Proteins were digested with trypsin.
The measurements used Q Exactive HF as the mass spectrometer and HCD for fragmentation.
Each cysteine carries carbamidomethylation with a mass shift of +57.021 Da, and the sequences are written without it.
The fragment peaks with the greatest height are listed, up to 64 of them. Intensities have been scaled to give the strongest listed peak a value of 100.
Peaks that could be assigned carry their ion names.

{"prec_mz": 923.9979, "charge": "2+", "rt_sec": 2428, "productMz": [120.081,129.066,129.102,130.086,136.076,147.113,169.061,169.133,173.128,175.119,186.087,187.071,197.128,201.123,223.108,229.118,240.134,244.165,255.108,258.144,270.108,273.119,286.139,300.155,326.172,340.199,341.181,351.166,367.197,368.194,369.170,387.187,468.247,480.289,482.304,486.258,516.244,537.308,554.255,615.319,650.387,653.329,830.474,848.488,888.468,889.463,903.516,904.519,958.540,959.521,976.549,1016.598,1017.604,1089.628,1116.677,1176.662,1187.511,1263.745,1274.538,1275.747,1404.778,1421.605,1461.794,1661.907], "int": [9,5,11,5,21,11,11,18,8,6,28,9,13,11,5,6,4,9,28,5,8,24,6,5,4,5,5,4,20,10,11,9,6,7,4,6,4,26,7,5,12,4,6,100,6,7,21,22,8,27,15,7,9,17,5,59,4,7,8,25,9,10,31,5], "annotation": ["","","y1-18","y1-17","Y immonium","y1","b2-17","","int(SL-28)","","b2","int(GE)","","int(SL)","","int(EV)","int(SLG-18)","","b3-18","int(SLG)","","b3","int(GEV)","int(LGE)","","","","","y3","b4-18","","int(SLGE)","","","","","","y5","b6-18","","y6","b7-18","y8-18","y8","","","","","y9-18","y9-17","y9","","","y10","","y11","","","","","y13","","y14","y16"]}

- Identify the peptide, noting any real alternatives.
  GQSLGEVSLQPTLGIGYK
Reliability: 0.99

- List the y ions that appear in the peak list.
  y1, y3, y5, y6, y8, y9, y10, y11, y13, y14 and y16.

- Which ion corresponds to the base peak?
  m/z 848.488: y8, the last 8 residues (PTLGIGYK), charge 1+.